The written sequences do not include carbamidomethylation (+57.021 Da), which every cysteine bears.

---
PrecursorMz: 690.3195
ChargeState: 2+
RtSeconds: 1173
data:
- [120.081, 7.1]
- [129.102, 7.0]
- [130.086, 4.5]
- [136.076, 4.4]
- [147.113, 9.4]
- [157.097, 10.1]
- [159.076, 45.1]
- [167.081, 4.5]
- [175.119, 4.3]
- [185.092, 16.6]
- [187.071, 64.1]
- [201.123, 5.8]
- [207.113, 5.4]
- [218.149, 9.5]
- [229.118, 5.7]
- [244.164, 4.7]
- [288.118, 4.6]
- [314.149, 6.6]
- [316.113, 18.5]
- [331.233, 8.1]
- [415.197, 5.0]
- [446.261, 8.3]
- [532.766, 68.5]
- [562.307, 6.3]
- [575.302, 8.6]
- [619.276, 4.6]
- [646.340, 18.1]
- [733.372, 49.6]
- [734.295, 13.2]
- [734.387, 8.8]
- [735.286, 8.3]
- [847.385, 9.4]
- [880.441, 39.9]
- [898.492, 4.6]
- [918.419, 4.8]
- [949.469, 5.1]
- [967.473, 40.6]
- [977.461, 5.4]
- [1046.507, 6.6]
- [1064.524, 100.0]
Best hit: DAQ[Deamidated]PSFSAEDIAK
Estimated probability: 99%
Alternative assignments: none
Modifications: deamidation on Q3; Calculated mass: 1378.6252 Da; Mass error: -0.6 ppm; Bonds covered: 11 of 12; Species: Homo sapiens; Precursor neutral mass: 1378.624 Da
Peak labels: 120.081 = F immonium; 129.102 = y1-H2O; 130.086 = y1-NH3; 147.113 = y1; 157.097 = int. PS-CO; 159.076 = a2; 167.081 = int. PS-H2O; 185.092 = int. PS; 187.071 = b2; 201.123 = y2-NH3; 218.149 = y2; 229.118 = int. DI; 288.118 = a3; 316.113 = b3; 331.233 = y3; 446.261 = y4; 532.766 = y10++; 575.302 = y5; 619.276 = int. PSFSAE; 646.340 = y6; 733.372 = y7; 734.295 = b7; 880.441 = y8; 949.469 = y9-H2O; 967.473 = y9; 1046.507 = y10-H2O; 1064.524 = y10

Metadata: This one is from Homo sapiens. Recorded for this sample: run type: fraction series; strain: HEK293; material: cells; fraction: 03. Digest: trypsin. Fragmented by HCD.